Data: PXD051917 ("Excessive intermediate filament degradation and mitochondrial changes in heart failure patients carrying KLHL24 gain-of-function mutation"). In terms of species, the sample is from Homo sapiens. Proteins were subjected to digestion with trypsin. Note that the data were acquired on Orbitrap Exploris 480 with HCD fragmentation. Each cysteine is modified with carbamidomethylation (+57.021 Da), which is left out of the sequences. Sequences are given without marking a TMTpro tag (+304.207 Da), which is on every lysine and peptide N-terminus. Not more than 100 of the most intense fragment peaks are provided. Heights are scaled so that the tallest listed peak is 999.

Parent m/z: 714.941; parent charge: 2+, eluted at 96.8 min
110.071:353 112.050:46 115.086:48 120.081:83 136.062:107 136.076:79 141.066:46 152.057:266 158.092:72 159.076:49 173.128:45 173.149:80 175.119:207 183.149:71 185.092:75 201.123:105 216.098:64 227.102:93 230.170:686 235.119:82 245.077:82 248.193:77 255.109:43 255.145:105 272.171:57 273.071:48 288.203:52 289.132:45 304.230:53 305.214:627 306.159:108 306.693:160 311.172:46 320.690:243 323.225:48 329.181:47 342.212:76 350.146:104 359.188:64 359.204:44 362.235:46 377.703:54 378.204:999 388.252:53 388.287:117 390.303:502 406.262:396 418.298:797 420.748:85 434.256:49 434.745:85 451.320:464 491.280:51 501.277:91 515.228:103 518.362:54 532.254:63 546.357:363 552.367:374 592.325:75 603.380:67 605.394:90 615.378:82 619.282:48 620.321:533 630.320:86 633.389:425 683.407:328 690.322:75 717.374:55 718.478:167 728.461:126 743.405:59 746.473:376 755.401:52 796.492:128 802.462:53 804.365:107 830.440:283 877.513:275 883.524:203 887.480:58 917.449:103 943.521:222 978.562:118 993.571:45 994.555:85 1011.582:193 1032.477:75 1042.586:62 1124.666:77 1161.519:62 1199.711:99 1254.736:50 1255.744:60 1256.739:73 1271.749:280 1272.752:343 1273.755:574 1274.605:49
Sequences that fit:
1) IQSLMTK - 99%
Modified residues: only the fixed ones | Chemical formula: C51[13C]14H115N11[15N]4O17S | Calculated monoisotopic mass: 1427.8667 Da | Explained intensity: 37% | Cleavages seen: 6 of 6 | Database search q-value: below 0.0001 | Protein: Coiled-coil domain-containing protein 93 (CCDC93, Q567U6) | Protein positions: 253-259 | Protein's organism: Homo sapiens | Precursor neutral mass: 1427.867 Da | Order taken from the database: none
Fragment ions: cleaved tag = 305.214, int QSL-H2O = 311.172, int QSL = 329.181, a1 = 390.303, b1 = 418.298, y1 = 451.320, a2 = 518.362, b2 = 546.357, y2 = 552.367, a3 = 605.394, b3-H2O = 615.378, b3 = 633.389, y3 = 683.407, a4 = 718.478, b4-H2O = 728.461, b4 = 746.473, y4 = 796.492, b5 = 877.513, y5 = 883.524, b6 = 978.562, y6-H2O = 993.571, y6-NH3 = 994.555, y6 = 1011.582